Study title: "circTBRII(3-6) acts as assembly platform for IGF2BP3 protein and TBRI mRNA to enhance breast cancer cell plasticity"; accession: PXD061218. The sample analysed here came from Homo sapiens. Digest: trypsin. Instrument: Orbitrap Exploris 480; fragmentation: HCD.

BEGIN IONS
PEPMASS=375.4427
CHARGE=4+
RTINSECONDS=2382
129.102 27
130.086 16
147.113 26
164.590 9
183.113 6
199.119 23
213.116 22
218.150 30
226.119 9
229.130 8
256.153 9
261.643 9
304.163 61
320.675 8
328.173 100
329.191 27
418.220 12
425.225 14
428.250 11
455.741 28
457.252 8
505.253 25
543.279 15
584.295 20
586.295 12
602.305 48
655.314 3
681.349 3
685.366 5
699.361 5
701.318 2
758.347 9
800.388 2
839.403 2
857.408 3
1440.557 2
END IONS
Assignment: RKGDEVDGVDE(-h2o)VAK
How sure: uncertain
Alternative assignments: RKGDEVDGVD(-h2o)EVAK, outside chance
Protein: Poly [ADP-ribose] polymerase 1 (PARP1, P09874); Residues: 208-221
What each peak is for the first candidate:
129.102 → y1-H2O
130.086 → y1-NH3
147.113 → y1
218.150 → y2
229.130 → b4++
428.250 → y4
457.252 → b4
543.279 → y5
586.295 → b5
685.366 → b6
699.361 → y7
800.388 → b7
839.403 → b8-H2O
857.408 → b8